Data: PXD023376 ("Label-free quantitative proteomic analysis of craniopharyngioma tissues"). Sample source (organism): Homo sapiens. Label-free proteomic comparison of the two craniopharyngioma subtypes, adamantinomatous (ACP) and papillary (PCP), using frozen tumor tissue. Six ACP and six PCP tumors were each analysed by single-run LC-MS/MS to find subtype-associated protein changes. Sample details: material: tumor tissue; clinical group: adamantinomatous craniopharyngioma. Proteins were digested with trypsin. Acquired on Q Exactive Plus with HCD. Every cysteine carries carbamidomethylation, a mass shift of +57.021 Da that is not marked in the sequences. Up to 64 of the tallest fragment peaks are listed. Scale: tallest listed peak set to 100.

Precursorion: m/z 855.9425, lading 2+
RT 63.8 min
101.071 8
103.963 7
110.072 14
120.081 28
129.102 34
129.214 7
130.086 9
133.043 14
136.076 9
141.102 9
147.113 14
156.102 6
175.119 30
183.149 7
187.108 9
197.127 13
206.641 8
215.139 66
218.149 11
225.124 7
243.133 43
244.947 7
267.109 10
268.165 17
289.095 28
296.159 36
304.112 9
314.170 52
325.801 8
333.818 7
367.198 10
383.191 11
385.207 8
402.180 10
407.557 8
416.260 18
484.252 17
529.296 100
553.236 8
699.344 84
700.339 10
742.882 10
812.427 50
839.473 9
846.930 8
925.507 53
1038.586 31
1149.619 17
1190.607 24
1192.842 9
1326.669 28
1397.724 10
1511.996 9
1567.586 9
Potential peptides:
1. ELAACQLLISQHEAK | secure, 99%
PTMs: only the fixed ones | Monoisotopic mass: 1709.8771 Da | Explained intensity: 62% | Backbone bonds with an ion: 10 of 14 | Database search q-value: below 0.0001 | Source protein: Kinesin heavy chain isoform 5C (KIF5C, O60282) | Organism: Homo sapiens
Assigned peaks:
147.113: y1+
218.149: y2+
484.252: y4+
699.344: y6+
812.427: y7+
925.507: y8+
1038.586: y9+
1326.669: y11+
1397.724: y12+
243.133: b2+
314.170: b3+
385.207: b4+
129.102: y1-H2O+
130.086: y1-NH3+
1149.619: y10-NH3+
225.124: b2-H2O+
296.159: b3-H2O+
367.198: b4-H2O+
215.139: a2+
846.930: precursor-H2O++
267.109: HE internal
289.095: CQ internal
402.180: CQL internal
101.071: Q immonium
110.072: H immonium
133.043: C(cam) immonium